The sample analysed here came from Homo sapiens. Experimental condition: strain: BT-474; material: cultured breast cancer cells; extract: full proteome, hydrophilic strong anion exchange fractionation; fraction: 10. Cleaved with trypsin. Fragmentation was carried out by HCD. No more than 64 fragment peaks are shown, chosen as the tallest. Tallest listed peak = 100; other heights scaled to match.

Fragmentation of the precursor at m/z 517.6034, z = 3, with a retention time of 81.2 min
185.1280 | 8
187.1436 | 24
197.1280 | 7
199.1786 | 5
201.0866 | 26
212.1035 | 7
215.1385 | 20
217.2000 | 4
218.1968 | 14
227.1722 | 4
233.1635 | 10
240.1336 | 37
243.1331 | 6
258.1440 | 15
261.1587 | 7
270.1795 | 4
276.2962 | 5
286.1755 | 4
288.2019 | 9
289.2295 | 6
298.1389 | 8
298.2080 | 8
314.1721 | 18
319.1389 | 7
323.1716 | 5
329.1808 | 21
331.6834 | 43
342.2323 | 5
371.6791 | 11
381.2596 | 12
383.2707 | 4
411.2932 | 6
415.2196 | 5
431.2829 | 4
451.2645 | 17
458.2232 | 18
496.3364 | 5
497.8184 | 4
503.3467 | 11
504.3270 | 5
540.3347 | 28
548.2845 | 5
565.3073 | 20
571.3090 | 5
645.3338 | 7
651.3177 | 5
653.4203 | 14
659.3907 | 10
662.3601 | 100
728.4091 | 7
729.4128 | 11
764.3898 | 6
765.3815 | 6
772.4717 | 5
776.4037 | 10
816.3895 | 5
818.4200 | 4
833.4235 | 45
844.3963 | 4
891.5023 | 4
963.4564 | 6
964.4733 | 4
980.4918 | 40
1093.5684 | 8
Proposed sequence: [Carbamyl]-TIAEIFGNPNYLR
Conf.: confident, 99%
Modifications: carbamylation on the N-terminus
Precursor mass error: -0.3 ppm
Bonds covered: 10 of 12
Measured neutral mass: 1549.788 Da
Residues whose order the peaks leave open: T1-I2, L12-R13
Matched peaks: 288.2019 is y2, 451.2645 is y3, 565.3073 is y4, 662.3601 is y5, 331.6834 is y5 2+, 776.4037 is y6, 833.4235 is y7, 980.4918 is y8, 1093.5684 is y9, 258.1440 is b2, 329.1808 is b3, 458.2232 is b4, 571.3090 is b5, 548.2845 is y4-NH3, 645.3338 is y5-NH3, 323.1716 is y5-NH3 2+, 816.3895 is y7-NH3, 963.4564 is y8-NH3, 240.1336 is b2-H2O, 185.1280 is internal IA, 201.0866 is internal AE, 212.1035 is internal NP, 215.1385 is internal EI-CO, 233.1635 is internal IF-CO, 243.1331 is internal EI, 261.1587 is internal IF, 314.1721 is internal IAE, 319.1389 is internal FGN